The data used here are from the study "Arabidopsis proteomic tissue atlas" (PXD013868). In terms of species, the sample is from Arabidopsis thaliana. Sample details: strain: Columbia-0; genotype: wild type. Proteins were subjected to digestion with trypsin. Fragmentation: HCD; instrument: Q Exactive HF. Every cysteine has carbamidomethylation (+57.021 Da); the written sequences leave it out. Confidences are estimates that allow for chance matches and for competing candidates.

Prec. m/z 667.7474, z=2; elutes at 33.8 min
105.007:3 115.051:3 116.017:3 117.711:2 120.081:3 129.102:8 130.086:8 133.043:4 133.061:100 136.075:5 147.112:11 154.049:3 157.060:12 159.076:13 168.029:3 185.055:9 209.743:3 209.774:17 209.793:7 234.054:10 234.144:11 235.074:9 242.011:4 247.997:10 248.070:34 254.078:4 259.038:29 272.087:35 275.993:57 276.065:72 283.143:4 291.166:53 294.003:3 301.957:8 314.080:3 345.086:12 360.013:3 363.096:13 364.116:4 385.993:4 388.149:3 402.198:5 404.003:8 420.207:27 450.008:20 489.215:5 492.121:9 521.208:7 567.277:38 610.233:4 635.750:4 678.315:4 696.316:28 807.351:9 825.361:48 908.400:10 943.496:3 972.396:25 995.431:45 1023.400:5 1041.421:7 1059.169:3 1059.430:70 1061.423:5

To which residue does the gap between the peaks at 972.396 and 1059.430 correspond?
A residue mass of 87.032, that of serine (S), matches the observed gap of 87.034.

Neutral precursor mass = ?
1333.480 Da, obtained as 2 × (m/z − 1.00728).

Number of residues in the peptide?
Residues: 11.

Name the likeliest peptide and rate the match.
DCSM[Oxidation]EEFEGSK
Match confidence: almost certain

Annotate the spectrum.
120.081 -> F immonium | 129.102 -> y1-H2O | 130.086 -> y1-NH3 | 133.043 -> C(cam) immonium | 147.112 -> y1 | 234.144 -> y2 | 235.074 -> internal SM[Oxidation] | 248.070 -> a2 | 276.065 -> b2 | 291.166 -> y3 | 345.086 -> b3-H2O | 363.096 -> b3 | 364.116 -> internal SM[Oxidation]E | 402.198 -> y4-H2O | 420.207 -> y4 | 492.121 -> b4-H2O | 521.208 -> y9-H2O^2 | 567.277 -> y5 | 610.233 -> y10^2 | 635.750 -> prec-CH4SO^2 | 696.316 -> y6 | 807.351 -> y7-H2O | 825.361 -> y7 | 908.400 -> y8-CH4SO | 972.396 -> y8 | 995.431 -> y9-CH4SO | 1041.421 -> y9-H2O | 1059.430 -> y9

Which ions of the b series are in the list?
b2 and b3.